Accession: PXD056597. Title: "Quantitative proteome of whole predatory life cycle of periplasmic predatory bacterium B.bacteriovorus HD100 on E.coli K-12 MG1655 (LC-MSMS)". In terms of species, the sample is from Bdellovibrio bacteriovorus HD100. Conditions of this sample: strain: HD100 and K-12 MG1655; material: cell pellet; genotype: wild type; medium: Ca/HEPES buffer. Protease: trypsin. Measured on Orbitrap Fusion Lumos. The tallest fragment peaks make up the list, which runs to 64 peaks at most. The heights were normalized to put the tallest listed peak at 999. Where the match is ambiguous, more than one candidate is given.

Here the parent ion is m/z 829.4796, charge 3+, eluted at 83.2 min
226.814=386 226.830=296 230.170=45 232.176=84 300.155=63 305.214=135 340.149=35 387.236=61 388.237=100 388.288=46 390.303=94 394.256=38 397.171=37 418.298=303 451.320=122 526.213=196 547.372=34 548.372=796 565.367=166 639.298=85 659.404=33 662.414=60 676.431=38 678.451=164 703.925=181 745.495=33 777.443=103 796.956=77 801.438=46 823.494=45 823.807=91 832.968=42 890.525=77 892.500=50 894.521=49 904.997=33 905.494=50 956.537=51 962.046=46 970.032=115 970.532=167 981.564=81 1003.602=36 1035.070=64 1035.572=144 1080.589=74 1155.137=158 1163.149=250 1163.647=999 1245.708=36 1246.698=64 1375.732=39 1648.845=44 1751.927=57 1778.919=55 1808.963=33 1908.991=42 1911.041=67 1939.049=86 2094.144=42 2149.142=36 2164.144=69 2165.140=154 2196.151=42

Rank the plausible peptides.
[TMTpro]-LFISEADRVGIGTFQPK[TMTpro]
Confidence in the match: near certain

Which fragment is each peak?
305.214: whole tag, 390.303: a1, 418.298: b1, 451.320: y1, 548.372: y2, 565.367: b2, 659.404: y3-NH3, 676.431: y3, 678.451: b3, 703.925: y10^2, 796.956: y12^2, 823.494: y4, 823.807: precursor-NH3^3, 894.521: b5, 904.997: y14^2, 905.494: y14^2 iso1, 970.032: b15^2, 970.532: b15^2 iso1, 981.564: y6, 1035.070: y16^2, 1035.572: y16^2 iso1, 1080.589: b7, 1939.049: b15

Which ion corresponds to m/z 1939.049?
At m/z 1939.049: b15, corresponding to the first 15 residues (LFISEADRVGIGTFQ), charge 1+.

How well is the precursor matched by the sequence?
m/z (calc) = 829.4803; error = -0.8 ppm.

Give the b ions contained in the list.
b1, b2, b3, b5, b7 and b15.

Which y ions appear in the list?
y1, y2, y3, y4, y6, y10, y12, y14 and y16.